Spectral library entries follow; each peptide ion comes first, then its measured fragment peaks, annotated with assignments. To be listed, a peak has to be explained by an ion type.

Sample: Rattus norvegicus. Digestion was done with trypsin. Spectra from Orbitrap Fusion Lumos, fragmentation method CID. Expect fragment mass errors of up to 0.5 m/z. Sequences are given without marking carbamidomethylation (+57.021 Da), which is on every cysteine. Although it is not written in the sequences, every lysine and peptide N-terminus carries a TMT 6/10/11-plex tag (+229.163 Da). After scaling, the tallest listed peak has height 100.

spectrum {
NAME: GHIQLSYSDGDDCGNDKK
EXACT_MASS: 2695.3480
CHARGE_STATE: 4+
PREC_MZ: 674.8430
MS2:
	333.31|44 [b4++]
	367.43|10 [y2++]
	376.24|11 [y1]
	389.83|29 [b5++]
	424.38|67 [b2]
	433.47|22 [b6++]
	510.39|8 [y5++]
	537.31|18 [b3]
	590.40|17 [y6++]
	616.01|32 [b9++]
	644.48|13 [b10++]
	665.42|7 [b4]
	705.54|8 [y8++]
	733.79|32 [y2 or y9++]
	759.58|9 [b12++]
	778.53|7 [b5]
	791.49|45 [y10++]
	835.20|100 [y11++]
	865.45|9 [b6]
	916.66|57 [y12++]
	925.17|11 [b15++]
	960.15|52 [y13++]
	1016.47|15 [y14++]
}
Conf.: high

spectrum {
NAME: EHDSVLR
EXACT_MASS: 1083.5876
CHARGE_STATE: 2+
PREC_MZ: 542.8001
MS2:
	175.19|8 [y1]
	271.18|2 [y2-NH3]
	331.26|7 [a1]
	359.22|10 [b1]
	474.25|100 [y4]
	496.31|6 [b2]
	533.85|31 [p-H2O++]
	589.24|5 [y5]
	611.27|99 [b3]
	612.28|2 [b3 isotope]
	698.29|4 [b4]
	726.37|14 [y6]
	779.35|4 [b5-H2O]
	797.38|14 [b5]
	910.48|25 [b6]
	911.48|1 [b6 isotope]
}
Conf.: high

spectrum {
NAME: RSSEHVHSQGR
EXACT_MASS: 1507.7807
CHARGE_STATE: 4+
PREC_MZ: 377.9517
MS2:
	232.07|2 [y2]
	283.75|16 [y5-H2O++]
	292.59|11 [y5++]
	345.52|40 [b4++]
	354.85|10 [b7+++]
	359.89|100 [y3]
	360.87|11 [y3 isotope]
	373.52|56 [p-H2O++++]
	413.77|49 [b5++]
	447.15|24 [y4]
	448.19|3 [y4 isotope]
	463.35|25 [b6++]
	531.83|5 [b7++]
	584.26|2 [y5]
	826.41|3 [b5]
}
Conf.: high

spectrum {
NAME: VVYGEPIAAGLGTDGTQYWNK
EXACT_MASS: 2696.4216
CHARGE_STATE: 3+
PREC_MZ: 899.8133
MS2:
	376.33|13 [y1]
	490.30|24 [y2]
	529.76|11 [b8++]
	591.30|30 [b3]
	593.88|37 [b10++]
	650.38|21 [b11++]
	676.43|47 [y3]
	679.19|12 [b12++]
	691.07|19 [y10-H2O++]
	777.47|35 [b5]
	811.39|14 [y13-H2O++]
	820.87|16 [y13++]
	839.50|35 [y4]
	847.14|36 [y14-H2O++]
	856.29|22 [y14++]
	921.14|10 [b17-H2O++]
	967.59|12 [y5]
	987.65|35 [b7]
	1011.82|100 [b18++]
	1054.29|21 [y18++]
	1058.67|22 [b8]
	1095.75|20 [b19-H2O++]
	1104.47|11 [b19++]
	1125.63|13 [y7]
	1129.66|29 [b9]
	1130.62|12 [b9 isotope]
	1161.56|11 [b20++]
	1186.78|11 [b10]
	1299.79|30 [b11]
	1300.76|12 [b11 isotope]
	1356.88|12 [b12]
}
Conf.: high